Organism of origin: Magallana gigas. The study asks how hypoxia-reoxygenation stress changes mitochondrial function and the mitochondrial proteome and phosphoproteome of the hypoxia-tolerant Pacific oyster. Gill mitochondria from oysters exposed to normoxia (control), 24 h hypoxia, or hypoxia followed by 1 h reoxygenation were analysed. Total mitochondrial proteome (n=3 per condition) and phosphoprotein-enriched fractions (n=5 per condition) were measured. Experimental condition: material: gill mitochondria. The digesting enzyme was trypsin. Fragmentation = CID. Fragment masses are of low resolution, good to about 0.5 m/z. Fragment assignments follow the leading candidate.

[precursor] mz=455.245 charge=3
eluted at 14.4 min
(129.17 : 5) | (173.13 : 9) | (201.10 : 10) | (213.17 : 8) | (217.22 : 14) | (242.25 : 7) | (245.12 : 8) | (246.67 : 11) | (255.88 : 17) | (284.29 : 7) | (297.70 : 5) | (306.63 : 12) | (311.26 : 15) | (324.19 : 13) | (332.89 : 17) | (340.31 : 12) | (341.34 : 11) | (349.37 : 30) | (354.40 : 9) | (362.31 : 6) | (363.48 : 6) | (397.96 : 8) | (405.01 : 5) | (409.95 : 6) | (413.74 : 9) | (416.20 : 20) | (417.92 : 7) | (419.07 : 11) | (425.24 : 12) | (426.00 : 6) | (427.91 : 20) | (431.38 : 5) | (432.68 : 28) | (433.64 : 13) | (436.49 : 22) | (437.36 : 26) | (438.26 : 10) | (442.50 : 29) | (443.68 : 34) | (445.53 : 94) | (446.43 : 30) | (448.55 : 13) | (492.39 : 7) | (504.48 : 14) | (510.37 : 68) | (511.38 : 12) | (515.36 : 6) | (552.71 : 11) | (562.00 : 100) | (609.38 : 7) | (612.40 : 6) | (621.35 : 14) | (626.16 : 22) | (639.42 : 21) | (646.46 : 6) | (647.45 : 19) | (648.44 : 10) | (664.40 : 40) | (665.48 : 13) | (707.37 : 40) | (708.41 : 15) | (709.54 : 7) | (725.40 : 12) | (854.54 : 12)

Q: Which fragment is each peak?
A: {"y2": 284.29, "y4": 510.37, "y4^2": 255.88, "y5": 639.42, "y7^2": 425.24, "y9^2": 504.48, "y10^2": 562.00, "y11^2": 626.16, "b2": 242.25, "b5": 515.36, "b6": 612.40, "b6^2": 306.63, "b7": 725.40, "b7^2": 363.48, "b8": 854.54, "b8^2": 427.91, "b11^2": 609.38, "y1-H2O": 129.17, "y4-H2O": 492.39, "y5-H2O": 621.35, "b6-H2O^2": 297.70, "b7-H2O": 707.37, "b7-H2O^2": 354.40, "y4+i": 511.38, "b7-H2O+i": 708.41}

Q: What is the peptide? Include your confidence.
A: LKDTGPIEPEHK 99%